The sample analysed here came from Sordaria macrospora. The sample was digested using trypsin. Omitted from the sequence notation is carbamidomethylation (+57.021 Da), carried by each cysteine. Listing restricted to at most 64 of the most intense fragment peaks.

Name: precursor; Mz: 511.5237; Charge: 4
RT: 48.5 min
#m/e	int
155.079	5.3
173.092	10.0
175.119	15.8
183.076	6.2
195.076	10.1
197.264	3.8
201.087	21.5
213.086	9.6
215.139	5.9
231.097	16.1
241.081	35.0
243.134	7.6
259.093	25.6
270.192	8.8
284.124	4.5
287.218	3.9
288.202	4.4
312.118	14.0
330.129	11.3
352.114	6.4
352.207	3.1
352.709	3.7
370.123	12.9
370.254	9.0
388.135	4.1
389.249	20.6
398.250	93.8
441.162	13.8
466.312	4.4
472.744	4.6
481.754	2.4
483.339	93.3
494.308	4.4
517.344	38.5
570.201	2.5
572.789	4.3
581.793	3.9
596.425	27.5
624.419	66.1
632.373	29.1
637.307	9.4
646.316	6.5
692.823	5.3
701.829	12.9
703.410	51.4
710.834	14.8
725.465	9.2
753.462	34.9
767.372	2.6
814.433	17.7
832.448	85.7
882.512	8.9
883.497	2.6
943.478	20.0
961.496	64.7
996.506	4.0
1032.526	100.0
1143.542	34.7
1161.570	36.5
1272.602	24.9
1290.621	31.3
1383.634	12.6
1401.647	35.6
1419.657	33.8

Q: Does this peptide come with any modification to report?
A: None to report.

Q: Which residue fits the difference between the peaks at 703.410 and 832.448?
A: Difference 129.038, in line with glutamate (E) (residue mass 129.043).

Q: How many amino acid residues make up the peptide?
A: 17 residues long.

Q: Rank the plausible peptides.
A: RLQLLEEEAEEADKTLR, 99%

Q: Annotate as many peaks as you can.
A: y1+ at 175.119 | y2+ at 288.202 | y3+ at 389.249 | y4+ at 517.344 | y5+ at 632.373 | y6+ at 703.410 | y6++ at 352.207 | y7+ at 832.448 | y8+ at 961.496 | y9+ at 1032.526 | y10+ at 1161.570 | y11+ at 1290.621 | y12+ at 1419.657 | b2+ at 270.192 | b3+ at 398.250 | b5+ at 624.419 | b6+ at 753.462 | b7+ at 882.512 | y7-H2O+ at 814.433 | y8-H2O+ at 943.478 | y8-NH3++ at 472.744 | y11-H2O+ at 1272.602 | y11-NH3++ at 637.307 | y12-H2O+ at 1401.647 | y12-NH3++ at 701.829 | b4-NH3+ at 494.308 | a3+ at 370.254 | a5+ at 596.425 | a6+ at 725.465 | internal EA-CO at 173.092 | internal EA-H2O at 183.076 | internal EA at 201.087 | internal TL at 215.139 | internal EE-CO at 231.097 | internal EE-H2O at 241.081 | internal LE at 243.134 | internal EE at 259.093 | internal EEA-H2O at 312.118 | internal EEA at 330.129 | internal EEE-H2O at 370.123 | internal EEE at 388.135

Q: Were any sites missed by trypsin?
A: 2 missed: after R1 and K14.